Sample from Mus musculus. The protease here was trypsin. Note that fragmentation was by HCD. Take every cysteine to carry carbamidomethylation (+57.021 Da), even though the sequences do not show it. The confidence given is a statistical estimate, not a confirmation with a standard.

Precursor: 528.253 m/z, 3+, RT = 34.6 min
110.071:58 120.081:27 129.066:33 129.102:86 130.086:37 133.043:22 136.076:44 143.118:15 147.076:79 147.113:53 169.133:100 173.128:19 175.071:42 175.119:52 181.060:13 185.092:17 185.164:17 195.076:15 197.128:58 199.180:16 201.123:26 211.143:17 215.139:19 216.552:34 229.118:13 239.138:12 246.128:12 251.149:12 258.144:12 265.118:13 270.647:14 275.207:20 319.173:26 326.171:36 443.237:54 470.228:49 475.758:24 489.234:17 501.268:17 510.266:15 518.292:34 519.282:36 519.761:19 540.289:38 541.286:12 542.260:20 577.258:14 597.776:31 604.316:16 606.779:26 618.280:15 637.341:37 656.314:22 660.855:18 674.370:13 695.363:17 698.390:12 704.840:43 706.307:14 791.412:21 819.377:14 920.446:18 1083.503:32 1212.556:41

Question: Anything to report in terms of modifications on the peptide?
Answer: The answer is no.

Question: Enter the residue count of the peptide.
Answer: It has 13 residues.

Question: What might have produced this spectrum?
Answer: SSPVEYECINEKK
How sure: firm, 99%

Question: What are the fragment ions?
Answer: {"129.102": "y1-H2O", "147.076": "a2", "147.113": "y1", "470.228": "y11+++", "136.076": "imm(Y)", "704.840": "y11++", "175.071": "b2", "1212.556": "y9", "130.086": "y1-NH3", "326.171": "internal-PVE", "518.292": "y4", "1083.503": "y8", "597.776": "y9-H2O++", "606.779": "y9++", "656.314": "y10++", "133.043": "imm(C(cam))", "791.412": "y6", "542.260": "y8++", "275.207": "y2", "920.446": "y7", "501.268": "y4-NH3", "489.234": "internal-PVEY", "618.280": "internal-PVEYE"}